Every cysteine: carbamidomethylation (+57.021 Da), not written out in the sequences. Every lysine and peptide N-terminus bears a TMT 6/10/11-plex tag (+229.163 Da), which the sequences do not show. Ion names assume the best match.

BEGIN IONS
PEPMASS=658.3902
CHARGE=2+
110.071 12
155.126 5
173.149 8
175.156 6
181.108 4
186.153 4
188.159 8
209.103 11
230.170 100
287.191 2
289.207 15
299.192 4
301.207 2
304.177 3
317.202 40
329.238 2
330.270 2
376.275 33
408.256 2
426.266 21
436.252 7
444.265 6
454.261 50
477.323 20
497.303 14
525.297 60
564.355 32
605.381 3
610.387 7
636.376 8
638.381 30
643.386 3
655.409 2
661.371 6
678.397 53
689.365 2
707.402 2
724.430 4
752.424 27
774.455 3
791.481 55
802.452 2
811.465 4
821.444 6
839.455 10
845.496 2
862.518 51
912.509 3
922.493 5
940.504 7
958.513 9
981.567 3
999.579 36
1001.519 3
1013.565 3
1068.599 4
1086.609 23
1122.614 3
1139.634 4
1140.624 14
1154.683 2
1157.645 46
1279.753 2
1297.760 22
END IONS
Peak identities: 110.07 = immonium H | 181.11 = internal HA-CO | 209.10 = internal HA | 230.17 = whole tag | 289.21 = a1 | 317.20 = b1 | 376.28 = y1 | 426.27 = a2 | 436.25 = b2-H2O | 454.26 = b2 | 477.32 = y2 | 497.30 = a3 | 525.30 = b3 | 564.36 = y3 | 610.39 = a4 | 638.38 = b4 | 661.37 = y4-NH3 | 678.40 = y4 | 724.43 = a5 | 752.42 = b5 | 774.46 = y5-NH3 | 791.48 = y5 | 811.47 = a6 | 821.44 = b6-H2O | 839.46 = b6 | 845.50 = y6-NH3 | 862.52 = y6 | 912.51 = a7 | 922.49 = b7-H2O | 940.50 = b7 | 981.57 = y7-H2O | 999.58 = y7
Sequence: SHALNSTK (very high, 99%)
PTMs: only the fixed ones
Chemical formula: C51[13C]8H100N14[15N]2O17
Precursor mass error: -0.2 ppm
Intensity explained: 77%
Cleavages seen: 7 of 7
Protein match: Large ribosomal subunit protein bL28 (rpmB, P66152)
Protein positions: 19-26
Species: Staphylococcus aureus
Precursor neutral mass: 1314.766 Da
Order not shown by the fragments: none

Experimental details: Species: Staphylococcus aureus. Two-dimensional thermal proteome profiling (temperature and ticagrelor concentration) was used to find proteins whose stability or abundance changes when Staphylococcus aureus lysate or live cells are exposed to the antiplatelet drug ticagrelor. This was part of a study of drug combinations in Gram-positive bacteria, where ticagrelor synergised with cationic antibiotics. Sample details: tmt mix: ticagrelor doses and temperatures (2D thermal proteome profiling). Protease used: trypsin. Data were collected on Q Exactive.